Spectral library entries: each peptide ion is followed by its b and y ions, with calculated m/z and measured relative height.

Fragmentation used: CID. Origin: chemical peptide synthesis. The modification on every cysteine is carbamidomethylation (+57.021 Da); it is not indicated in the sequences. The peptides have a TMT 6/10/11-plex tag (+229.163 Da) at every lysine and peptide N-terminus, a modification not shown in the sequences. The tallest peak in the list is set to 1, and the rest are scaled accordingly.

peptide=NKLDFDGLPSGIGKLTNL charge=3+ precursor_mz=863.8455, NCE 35
344.2131 [0.020] <b1>
351.2392 [0.020] <b2++>
407.7812 [0.020] <b3++>
460.2766 [0.010] <y4>
465.2946 [0.510] <b4++>
494.3236 [0.010] <y7++>
522.8344 [0.030] <y8++>
538.8289 [0.030] <b5++>
596.3423 [0.950] <b6++>
614.8768 [0.360] <y10++>
624.8531 [0.530] <b7++>
671.4188 [0.020] <y11++>
681.3951 [1.000] <b8++>
699.9295 [0.080] <y12++>
701.4710 [0.070] <b2>
729.9215 [0.100] <b9++>
757.4430 [0.060] <y13++>
773.4375 [0.230] <b10++>
801.9482 [0.260] <b11++>
814.5551 [0.310] <b3>
817.5345 [0.100] <y5>
830.9772 [0.230] <y14++>
874.5559 [0.210] <y6>
887.0010 [0.050] <b13++>
888.4907 [0.030] <y15++>
929.5820 [0.080] <b4>
945.0327 [0.050] <y16++>
987.6400 [0.090] <y7>
1044.6615 [0.120] <y8>
1065.6299 [0.070] <b14++>
1076.6505 [0.010] <b5>
1122.1720 [0.060] <b15++>
1123.6616 [0.070] <y17++>
1131.6935 [0.210] <y9>
1172.6958 [0.040] <b16++>
1191.6774 [0.050] <b6>
1228.7462 [0.640] <y10>
1229.7173 [0.290] <b17++>
1248.6989 [0.060] <b7>
1361.7830 [0.290] <b8>
1398.8518 [0.180] <y12>
1660.9471 [0.070] <y14>

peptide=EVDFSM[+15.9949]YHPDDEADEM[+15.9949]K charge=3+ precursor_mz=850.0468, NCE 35
359.2128 [0.059] <b1>
376.2757 [0.235] <y1>
523.3112 [0.118] <y2>
573.3082 [0.235] <b3>
627.7867 [0.235] <b8++>
647.7872 [0.235] <y9++>
652.3537 [0.177] <y3>
716.3166 [0.118] <y10++>
720.3766 [0.177] <b4>
733.8266 [0.177] <b10++>
767.3807 [0.235] <y4>
791.3401 [0.294] <b11++>
797.8483 [0.118] <y11++>
807.4086 [1.000] <b5>
838.4178 [0.177] <y5>
891.3799 [0.118] <b13++>
948.8934 [0.177] <b14++>
954.4440 [0.177] <b6>
967.4604 [0.118] <y6>
988.4162 [0.177] <y14++>
1013.4147 [0.118] <b15++>
1082.4873 [0.059] <y7>
1086.9324 [0.059] <b16++>
1117.5073 [0.235] <b7>
1197.5143 [0.118] <y8>
1254.5663 [0.118] <b8>
1294.5670 [0.353] <y9>

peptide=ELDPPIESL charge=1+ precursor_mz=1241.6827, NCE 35
359.2128 [0.020] <b1>
472.2969 [0.040] <b2>
558.3134 [0.010] <y5>
587.3238 [1.000] <b3>
655.3661 [0.470] <y6>
684.3766 [0.020] <b4>
770.3931 [0.010] <y7>
883.4771 [0.010] <y8>
894.5134 [0.060] <b6>
1023.5560 [0.150] <b7>
1110.5880 [0.260] <b8>

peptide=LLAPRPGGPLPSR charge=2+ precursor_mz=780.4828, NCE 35
262.1510 [0.029] <y2>
342.1954 [0.159] <y7++>
343.2543 [0.753] <b1>
359.2037 [0.159] <y3>
439.2947 [0.043] <b6++>
456.3383 [1.000] <b2>
467.8054 [0.014] <b7++>
472.2878 [0.072] <y4>
517.2987 [0.174] <y10++>
527.3754 [0.855] <b3>
544.8425 [0.072] <b9++>
552.8173 [0.087] <y11++>
569.3406 [0.116] <y5>
601.3846 [0.246] <b10++>
609.3593 [0.348] <y12++>
624.4282 [0.203] <b4>
626.3621 [0.159] <y6>
649.9109 [0.116] <b11++>
683.3835 [0.072] <y7>
693.4269 [0.594] <b12++>
877.5821 [0.304] <b6>
934.6036 [0.145] <b7>
991.6250 [0.174] <b8>
1033.5901 [0.275] <y10>
1088.6777 [0.203] <b9>
1104.6272 [0.116] <y11>
1201.7618 [0.377] <b10>
1217.7113 [0.116] <y12>
1298.8146 [0.014] <b11>
1385.8467 [0.246] <b12>

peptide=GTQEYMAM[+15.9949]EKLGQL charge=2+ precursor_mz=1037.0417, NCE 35
645.3405 [0.500] <b4>
787.5239 [0.500] <y5>
808.4039 [0.250] <b5>
822.4123 [0.500] <b10++>
878.9543 [0.750] <b11++>
907.4651 [0.500] <b12++>
916.5665 [0.250] <y6>
939.4443 [1.000] <b6>
971.4944 [1.000] <b13++>

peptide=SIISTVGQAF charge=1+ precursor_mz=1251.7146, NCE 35
430.2863 [0.110] <b2>
543.3704 [0.250] <b3>
630.4024 [0.190] <b4>
731.4501 [0.270] <b5>
822.4356 [0.010] <y8>
830.5185 [0.460] <b6>
887.5400 [0.290] <b7>
1015.5985 [0.890] <b8>
1086.6356 [1.000] <b9>

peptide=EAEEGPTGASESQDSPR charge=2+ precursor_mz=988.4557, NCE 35
359.2128 [0.540] <b1>
430.2499 [0.130] <b2>
474.2307 [0.020] <y4>
559.2925 [0.360] <b3>
602.2892 [0.020] <y5>
688.3351 [0.510] <b4>
689.3213 [0.390] <y6>
745.3566 [0.240] <b5>
818.3639 [0.040] <y7>
842.4093 [0.020] <b6>
905.3959 [0.150] <y8>
943.4570 [0.120] <b7>
976.4330 [0.040] <y9>
1000.4785 [0.070] <b8>
1033.4545 [0.150] <y10>
1071.5156 [0.190] <b9>
1134.5022 [0.030] <y11>
1158.5476 [0.070] <b10>
1231.5549 [0.240] <y12>
1287.5902 [0.260] <b11>
1288.5764 [0.840] <y13>
1374.6222 [0.050] <b12>
1417.6190 [0.270] <y14>
1502.6808 [0.050] <b13>
1546.6616 [0.110] <y15>
1617.7078 [1.000] <b14>
1704.7397 [0.090] <b15>
1801.7926 [0.040] <b16>

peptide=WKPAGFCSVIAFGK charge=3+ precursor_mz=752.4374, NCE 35
376.2757 [0.080] <y1>
387.2574 [0.050] <b2++>
416.2495 [0.040] <b1>
432.2812 [0.010] <y6++>
433.2972 [0.300] <y2>
471.3023 [0.030] <b4++>
499.8130 [0.040] <b5++>
573.3472 [0.100] <b6++>
580.3656 [0.500] <y3>
651.4027 [0.740] <y4>
653.3625 [0.260] <b7++>
657.8575 [0.020] <y10++>
696.8785 [0.860] <b8++>
741.9025 [0.030] <y12++>
746.4128 [0.020] <b9++>
764.4868 [0.350] <y5>
773.5074 [0.100] <b2>
802.9548 [0.970] <b10++>
838.4734 [1.000] <b11++>
863.5552 [0.080] <y6>
912.0076 [0.250] <b12++>
920.5314 [0.040] <y13++>
940.5183 [0.060] <b13++>
941.5973 [0.060] <b4>
950.5872 [0.060] <y7>
998.6188 [0.010] <b5>
1110.6179 [0.030] <y8>
1145.6871 [0.030] <b6>
1305.7178 [0.010] <b7>
1482.7976 [0.020] <y12>

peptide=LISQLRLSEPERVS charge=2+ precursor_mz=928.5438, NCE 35
343.2543 [0.110] <b1>
361.2194 [0.100] <y3>
456.3383 [0.100] <b2>
490.2620 [0.010] <y4>
527.3527 [0.030] <b7++>
543.3704 [0.050] <b3>
587.3148 [0.610] <y5>
635.3900 [0.110] <b9++>
671.4290 [0.090] <b4>
683.9164 [0.030] <b10++>
700.8782 [0.070] <y12++>
716.3574 [0.040] <y6>
748.4377 [0.140] <b11++>
757.4203 [0.030] <y13++>
784.5130 [0.080] <b5>
803.3893 [0.080] <y7>
826.4883 [1.000] <b12++>
876.0225 [0.460] <b13++>
916.4734 [0.040] <y8>
940.6141 [0.050] <b6>
1053.6982 [0.030] <b7>
1072.5746 [0.020] <y9>
1140.7302 [0.080] <b8>
1185.6586 [0.020] <y10>
1269.7728 [0.660] <b9>
1313.7172 [0.010] <y11>
1366.8256 [0.020] <b10>
1400.7493 [0.020] <y12>
1495.8682 [0.140] <b11>
1513.8333 [0.030] <y13>

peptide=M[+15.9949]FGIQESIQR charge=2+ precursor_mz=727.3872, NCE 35
303.1775 [0.056] <y2>
377.2056 [0.333] <b1>
416.2616 [0.093] <y3>
524.2740 [0.148] <b2>
581.2955 [0.167] <b3>
632.3362 [0.259] <y5>
694.3796 [0.037] <b4>
760.3948 [0.370] <y6>
822.4381 [0.222] <b5>
873.4789 [0.148] <y7>
930.5003 [0.500] <y8>
951.4807 [0.833] <b6>
1038.5127 [0.167] <b7>
1077.5687 [1.000] <y9>
1151.5968 [0.204] <b8>
1279.6554 [0.315] <b9>

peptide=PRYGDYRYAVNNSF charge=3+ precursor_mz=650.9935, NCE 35
242.1657 [0.037] <b2++>
253.1183 [0.074] <y2>
409.7216 [0.963] <b5++>
481.2041 [0.037] <y4>
491.2532 [0.074] <b6++>
567.2723 [1.000] <y9++>
569.3038 [0.093] <b7++>
580.2725 [0.019] <y5>
624.7858 [0.074] <y10++>
686.3540 [0.167] <b9++>
735.8882 [0.296] <b10++>
792.9097 [0.481] <b11++>
814.3730 [0.019] <y7>
818.4358 [0.333] <b5>
849.9312 [1.000] <b12++>
893.4471 [0.537] <b13++>
970.4741 [0.019] <y8>
1133.5375 [0.259] <y9>

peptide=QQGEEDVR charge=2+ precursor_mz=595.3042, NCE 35
175.1190 [0.030] <y1>
274.1874 [0.580] <y2>
358.2288 [0.020] <b1>
486.2874 [0.030] <b2>
518.2569 [0.070] <y4>
543.3088 [0.010] <b3>
672.3514 [0.050] <b4>
704.3210 [0.020] <y6>
801.3940 [0.040] <b5>
832.3795 [0.020] <y7>
916.4210 [1.000] <b6>
1015.4894 [0.050] <b7>